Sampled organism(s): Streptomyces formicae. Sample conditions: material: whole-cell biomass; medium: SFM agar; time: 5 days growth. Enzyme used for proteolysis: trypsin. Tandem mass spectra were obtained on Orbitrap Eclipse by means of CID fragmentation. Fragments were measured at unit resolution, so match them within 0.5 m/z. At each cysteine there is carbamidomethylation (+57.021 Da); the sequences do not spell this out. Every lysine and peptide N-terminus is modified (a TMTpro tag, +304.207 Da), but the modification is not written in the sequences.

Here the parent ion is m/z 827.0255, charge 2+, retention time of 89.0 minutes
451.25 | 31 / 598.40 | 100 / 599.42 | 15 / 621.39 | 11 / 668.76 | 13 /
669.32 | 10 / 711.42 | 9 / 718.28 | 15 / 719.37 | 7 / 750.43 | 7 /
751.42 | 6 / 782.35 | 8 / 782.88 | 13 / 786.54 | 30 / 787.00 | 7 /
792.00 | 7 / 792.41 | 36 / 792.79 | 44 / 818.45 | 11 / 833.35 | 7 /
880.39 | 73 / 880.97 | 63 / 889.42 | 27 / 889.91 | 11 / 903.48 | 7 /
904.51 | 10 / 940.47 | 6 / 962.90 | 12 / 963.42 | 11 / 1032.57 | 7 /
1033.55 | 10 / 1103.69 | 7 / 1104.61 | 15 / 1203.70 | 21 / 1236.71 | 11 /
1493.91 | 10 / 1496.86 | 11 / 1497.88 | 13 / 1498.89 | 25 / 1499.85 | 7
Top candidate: LSLTALEAVK, probable, 90%
Chemical formula: C63[13C]14H135N13[15N]4O21; Calculated monoisotopic mass: 1652.0370 Da; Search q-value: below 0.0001; Organism: Streptomyces formicae; Observed mass: 1652.036 Da; Stretches of unproven order: L1-L6
Fragment assignments:
451.25 | 31 (y1) / 598.40 | 100 (none) / 599.42 | 15 (none) / 621.39 | 11 (y3) / 668.76 | 13 (none) /
669.32 | 10 (none) / 711.42 | 9 (none) / 718.28 | 15 (none) / 719.37 | 7 (none) / 750.43 | 7 (y4) /
751.42 | 6 (none) / 782.35 | 8 (none) / 782.88 | 13 (none) / 786.54 | 30 (none) / 787.00 | 7 (none) /
792.00 | 7 (none) / 792.41 | 36 (none) / 792.79 | 44 (none) / 818.45 | 11 (none) / 833.35 | 7 (none) /
880.39 | 73 (none) / 880.97 | 63 (none) / 889.42 | 27 (none) / 889.91 | 11 (none) / 903.48 | 7 (b6) /
904.51 | 10 (none) / 940.47 | 6 (none) / 962.90 | 12 (none) / 963.42 | 11 (none) / 1032.57 | 7 (b7) /
1033.55 | 10 (none) / 1103.69 | 7 (b8) / 1104.61 | 15 (none) / 1203.70 | 21 (none) / 1236.71 | 11 (none) /
1493.91 | 10 (none) / 1496.86 | 11 (none) / 1497.88 | 13 (none) / 1498.89 | 25 (none) / 1499.85 | 7 (none)